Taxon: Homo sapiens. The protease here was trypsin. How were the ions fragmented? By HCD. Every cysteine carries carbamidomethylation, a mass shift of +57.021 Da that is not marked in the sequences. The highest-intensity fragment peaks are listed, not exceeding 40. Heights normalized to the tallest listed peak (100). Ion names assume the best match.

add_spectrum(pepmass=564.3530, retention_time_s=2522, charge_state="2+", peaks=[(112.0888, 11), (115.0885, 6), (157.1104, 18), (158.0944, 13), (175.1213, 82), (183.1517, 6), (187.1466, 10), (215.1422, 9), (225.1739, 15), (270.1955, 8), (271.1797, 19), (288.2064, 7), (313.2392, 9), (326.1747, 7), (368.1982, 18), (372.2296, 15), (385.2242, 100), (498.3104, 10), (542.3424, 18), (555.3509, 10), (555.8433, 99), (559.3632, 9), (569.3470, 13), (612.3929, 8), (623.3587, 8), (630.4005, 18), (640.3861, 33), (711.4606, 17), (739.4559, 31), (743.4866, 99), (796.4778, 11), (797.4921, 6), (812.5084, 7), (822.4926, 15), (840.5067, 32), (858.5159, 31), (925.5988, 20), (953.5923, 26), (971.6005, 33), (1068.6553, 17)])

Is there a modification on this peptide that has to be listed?
Negative.

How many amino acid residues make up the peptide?
10 residues long.

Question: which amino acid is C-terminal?
The residue is arginine (R).

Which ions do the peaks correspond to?
175.1213 y1, 288.2064 y2, 559.3632 y5, 630.4005 y6, 743.4866 y7, 858.5159 y8, 971.6005 y9, 270.1955 b2, 385.2242 b3, 498.3104 b4, 569.3470 b5, 640.3861 b6, 739.4559 b7, 840.5067 b8, 953.5923 b9, 157.1104 y1-H2O, 158.0944 y1-NH3, 271.1797 y2-NH3, 372.2296 y3-NH3, 612.3929 y6-H2O, 368.1982 b3-NH3, 623.3587 b6-NH3, 822.4926 b8-H2O, 711.4606 a7, 812.5084 a8, 925.5988 a9, 555.3509 precursor-H2O++, 555.8433 precursor-NH3++, 187.1466 TL-CO internal, 215.1422 TL internal, 112.0888 imm. R-NH3

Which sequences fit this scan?
RLDLAAVTLR (prob. 99%)

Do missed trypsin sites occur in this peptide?
1, on the C-terminal side of R1.

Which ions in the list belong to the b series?
b2, b3, b4, b5, b6, b7, b8 and b9.